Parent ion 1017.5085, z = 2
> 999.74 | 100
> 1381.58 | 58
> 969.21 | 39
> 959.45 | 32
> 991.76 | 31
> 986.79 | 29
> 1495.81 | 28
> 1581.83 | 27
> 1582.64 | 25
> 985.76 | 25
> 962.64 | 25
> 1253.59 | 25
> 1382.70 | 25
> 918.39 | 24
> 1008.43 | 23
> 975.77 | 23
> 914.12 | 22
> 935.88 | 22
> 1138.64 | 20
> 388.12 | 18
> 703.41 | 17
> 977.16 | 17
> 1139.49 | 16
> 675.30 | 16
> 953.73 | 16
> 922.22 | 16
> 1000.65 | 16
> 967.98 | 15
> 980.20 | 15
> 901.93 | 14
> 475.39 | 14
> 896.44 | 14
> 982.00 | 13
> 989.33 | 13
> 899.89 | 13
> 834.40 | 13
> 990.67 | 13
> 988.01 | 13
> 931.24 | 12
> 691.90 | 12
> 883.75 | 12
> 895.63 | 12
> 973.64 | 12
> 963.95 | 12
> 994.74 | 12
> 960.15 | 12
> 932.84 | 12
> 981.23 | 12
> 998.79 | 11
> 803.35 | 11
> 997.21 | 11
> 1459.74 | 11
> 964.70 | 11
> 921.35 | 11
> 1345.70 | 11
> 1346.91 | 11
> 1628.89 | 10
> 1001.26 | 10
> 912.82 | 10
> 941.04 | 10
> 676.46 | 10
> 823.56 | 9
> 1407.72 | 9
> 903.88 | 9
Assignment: IPEISIQDM[Dioxidation]TAQVTSPSGK, 90%
Mods: dioxidation on M9
Formula: C85H144N22O33S
Calculated monoisotopic mass: 2032.9987 Da
Error: +1.8 ppm
From protein: Filamin-A (FLNA, P21333)
Protein positions: 2166-2184
Measured neutral mass: 2033.002 Da
Peaks accounted for:
1381.58 → y13
1581.83 → y15
1582.64 → y15 isotope
1253.59 → y12
1382.70 → y13 isotope
1008.43 → p-H2O^2
975.77 → y10
1138.64 → y11
388.12 → y4
1139.49 → y11 isotope
675.30 → y7
475.39 → y5
896.44 → b8
803.35 → y8
1628.89 → b15-H2O

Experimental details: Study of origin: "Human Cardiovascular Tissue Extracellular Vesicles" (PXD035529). For digestion, trypsin was used. Precursors were fragmented using CID; instrument: Orbitrap Fusion Lumos. Fragment m/z values are accurate only to about 0.5.